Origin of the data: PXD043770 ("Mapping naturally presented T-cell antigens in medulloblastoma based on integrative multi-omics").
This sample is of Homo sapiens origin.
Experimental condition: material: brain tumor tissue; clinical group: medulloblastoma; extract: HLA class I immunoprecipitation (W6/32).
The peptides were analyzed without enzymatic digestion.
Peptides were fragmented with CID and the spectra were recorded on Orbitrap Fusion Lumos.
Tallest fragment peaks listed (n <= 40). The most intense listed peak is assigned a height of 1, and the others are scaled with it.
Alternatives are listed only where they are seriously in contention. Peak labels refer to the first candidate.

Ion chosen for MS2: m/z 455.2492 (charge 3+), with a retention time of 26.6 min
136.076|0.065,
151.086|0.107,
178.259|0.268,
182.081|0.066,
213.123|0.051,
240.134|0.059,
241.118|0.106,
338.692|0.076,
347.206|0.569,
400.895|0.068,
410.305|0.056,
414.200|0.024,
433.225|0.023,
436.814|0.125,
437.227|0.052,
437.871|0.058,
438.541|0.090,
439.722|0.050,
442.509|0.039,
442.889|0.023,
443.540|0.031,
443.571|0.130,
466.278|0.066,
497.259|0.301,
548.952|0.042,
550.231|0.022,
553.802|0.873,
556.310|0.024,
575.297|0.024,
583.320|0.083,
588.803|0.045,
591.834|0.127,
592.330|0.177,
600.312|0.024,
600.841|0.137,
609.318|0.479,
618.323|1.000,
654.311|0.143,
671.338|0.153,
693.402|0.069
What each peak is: 182.081 (y1 +Y), 466.278 (y3 +RK), 693.402 (y5 +NI), 347.206 (y5(2+)), 497.259 (y9(2+)), 553.802 (y10(2+) +L), 618.323 (y11(2+) +E), 556.310 (b6), 671.338 (b7 +D), 591.834 (b11(2+)), 338.692 (y5-NH3(2+)), 609.318 (y11-H2O(2+)), 240.134 (b2-H2O), 241.118 (b2-NH3), 654.311 (b7-NH3), 583.320 (b11-NH3(2+)), 414.200 (int. ADNI), 136.076 (Imm-Y), 592.330 (b11(2+) M+1)
Best candidate: KELGGADNIRKY
Estimated probability: 99%
Modifications: none
Share of listed intensity explained: 75%
Observed mass: 1362.726 Da
Order taken from the database: G4-A6, N8-I9, R10-K11